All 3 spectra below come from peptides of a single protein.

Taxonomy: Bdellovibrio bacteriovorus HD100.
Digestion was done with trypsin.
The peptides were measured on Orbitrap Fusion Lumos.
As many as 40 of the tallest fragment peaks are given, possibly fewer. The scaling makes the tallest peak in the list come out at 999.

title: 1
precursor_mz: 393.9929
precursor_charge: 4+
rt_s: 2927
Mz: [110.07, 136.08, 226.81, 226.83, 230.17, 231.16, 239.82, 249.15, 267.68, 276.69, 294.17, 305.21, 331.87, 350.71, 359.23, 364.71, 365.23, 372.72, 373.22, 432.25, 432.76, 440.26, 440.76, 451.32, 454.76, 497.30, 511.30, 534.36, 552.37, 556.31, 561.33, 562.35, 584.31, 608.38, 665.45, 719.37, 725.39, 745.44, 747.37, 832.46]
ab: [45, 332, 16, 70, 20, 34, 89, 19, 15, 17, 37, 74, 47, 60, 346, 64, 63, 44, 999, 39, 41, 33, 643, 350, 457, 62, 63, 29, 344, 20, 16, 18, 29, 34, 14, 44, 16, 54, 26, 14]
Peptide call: [TMTpro]-RFHYLTK[TMTpro] (confidence 99%)
Annotation: 110.07 is imm. H | 136.08 is imm. Y | 231.16 is b(1)^2 | 249.15 is b(3)^3 | 267.68 is y(2)-H2O^2 | 276.69 is y(2)^2 | 305.21 is tag ion | 364.71 is b(3)-NH3^2 | 373.22 is b(3)^2 | 451.32 is y(1) | 454.76 is b(4)^2 | 511.30 is b(5)^2 | 534.36 is y(2)-H2O | 552.37 is y(2) | 608.38 is b(2) | 665.45 is y(3) | 745.44 is b(3)

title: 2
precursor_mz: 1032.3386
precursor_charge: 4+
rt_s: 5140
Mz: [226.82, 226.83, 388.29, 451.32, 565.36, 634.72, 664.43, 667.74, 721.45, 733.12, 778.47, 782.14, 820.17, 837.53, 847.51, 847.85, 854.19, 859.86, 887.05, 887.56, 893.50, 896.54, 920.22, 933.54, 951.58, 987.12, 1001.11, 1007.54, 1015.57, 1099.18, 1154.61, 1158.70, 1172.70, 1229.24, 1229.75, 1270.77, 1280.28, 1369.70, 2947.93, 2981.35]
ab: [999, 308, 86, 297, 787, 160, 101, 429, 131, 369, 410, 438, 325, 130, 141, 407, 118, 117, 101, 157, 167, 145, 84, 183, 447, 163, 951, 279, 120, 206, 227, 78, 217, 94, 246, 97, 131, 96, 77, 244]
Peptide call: [TMTpro]-K[TMTpro]IFDEK[TMTpro]VEVPVFLTQASQFNDGGVNK[TMTpro] (confidence 99%)
Annotation: 451.32 is y(1) | 565.36 is y(2) | 634.72 is b(8)^3 | 664.43 is y(3) | 667.74 is b(9)^3 | 721.45 is y(4) | 733.12 is b(11)^3 | 778.47 is y(5) | 782.14 is b(12)^3 | 837.53 is b(6)^2 | 887.05 is b(7)^2 | 887.56 is b(7)^2 M+1 | 893.50 is y(6) | 951.58 is b(8)^2 | 1001.11 is b(9)^2 | 1007.54 is y(7) | 1099.18 is b(11)^2 | 1154.61 is y(8) | 1172.70 is b(12)^2 | 1229.24 is b(13)^2 | 1229.75 is b(13)^2 M+1 | 1270.77 is b(14)-H2O^2 | 1369.70 is y(10)

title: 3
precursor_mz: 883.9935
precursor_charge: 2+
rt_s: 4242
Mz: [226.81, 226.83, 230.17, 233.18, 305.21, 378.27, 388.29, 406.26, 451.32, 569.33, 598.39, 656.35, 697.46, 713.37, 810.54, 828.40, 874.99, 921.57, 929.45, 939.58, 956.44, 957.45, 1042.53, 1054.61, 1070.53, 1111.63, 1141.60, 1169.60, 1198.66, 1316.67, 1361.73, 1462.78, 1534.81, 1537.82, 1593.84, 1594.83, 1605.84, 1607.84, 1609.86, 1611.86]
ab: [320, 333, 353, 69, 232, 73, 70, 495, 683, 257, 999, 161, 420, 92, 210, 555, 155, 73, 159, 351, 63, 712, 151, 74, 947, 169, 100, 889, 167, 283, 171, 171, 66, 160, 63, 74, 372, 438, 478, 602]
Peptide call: [TMTpro]-TYSGDELVFK[TMTpro] (confidence 99%)
Annotation: 305.21 is tag ion | 378.27 is a(1) | 406.26 is b(1) | 451.32 is y(1) | 569.33 is b(2) | 598.39 is y(2) | 656.35 is b(3) | 697.46 is y(3) | 713.37 is b(4) | 810.54 is y(4) | 828.40 is b(5) | 874.99 is precursor-H2O^2 | 921.57 is y(5)-H2O | 929.45 is a(6) | 939.58 is y(5) | 957.45 is b(6) | 1042.53 is a(7) | 1054.61 is y(6) | 1070.53 is b(7) | 1111.63 is y(7) | 1141.60 is a(8) | 1169.60 is b(8) | 1198.66 is y(8) | 1316.67 is b(9) | 1361.73 is y(9)

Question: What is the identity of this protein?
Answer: Fused isobutyryl-CoA mutase (icmF, Q6MLZ8).

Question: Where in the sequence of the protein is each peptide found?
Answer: KIFDEKVEVPVFLTQASQFNDGGVNK (367-392), TYSGDELVFK (505-514), RFHYLTK (593-599).

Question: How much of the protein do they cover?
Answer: covered=43; length=1079 residues; coverage=4%